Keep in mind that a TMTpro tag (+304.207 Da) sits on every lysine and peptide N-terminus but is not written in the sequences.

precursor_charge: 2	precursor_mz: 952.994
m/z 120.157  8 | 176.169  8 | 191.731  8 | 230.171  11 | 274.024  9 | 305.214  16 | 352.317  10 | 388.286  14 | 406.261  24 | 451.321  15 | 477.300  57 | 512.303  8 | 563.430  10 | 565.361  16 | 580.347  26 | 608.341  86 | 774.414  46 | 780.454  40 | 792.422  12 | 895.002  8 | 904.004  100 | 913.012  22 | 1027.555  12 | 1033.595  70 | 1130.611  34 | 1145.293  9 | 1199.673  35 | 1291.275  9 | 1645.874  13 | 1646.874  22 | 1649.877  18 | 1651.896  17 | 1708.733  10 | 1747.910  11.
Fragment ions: y(1)+ +K at 451.321, y(2)+ +N at 565.361, y(4)+ +SQ at 780.454, y(7)+ +PGV at 1033.595, b(1)+ +T at 406.261, b(2)+ +A at 477.300, b(3)+ +M at 608.341, y(9)-H3PO4+ at 1199.673, b(5)-H3PO4+ at 774.414, b(8)-H3PO4+ at 1027.555, a(3)+ at 580.347, prec-H3PO4++ at 904.004, whole tag at 305.214
Top candidate: TAMPS(+79.97)PGVSQNK (secure)
Modifications: phosphorylation on S5
Elemental formula: C66[13C]14H136N17[15N]4O27PS
Monoisotopic mass: 1903.9724 Da
Protein: B-cell CLL/lymphoma 9-like protein (BCL9L, Q86UU0)
Residues: 1013-1024
Measured neutral mass: 1903.973 Da
Order not shown by the fragments: P4-S5, P6-V8, S9-Q10

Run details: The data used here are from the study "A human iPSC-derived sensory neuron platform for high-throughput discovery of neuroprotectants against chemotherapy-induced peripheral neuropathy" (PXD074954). Sample origin: Homo sapiens. Digested with trypsin. Spectra were acquired by HCD fragmentation; the instrument was Orbitrap Ascend.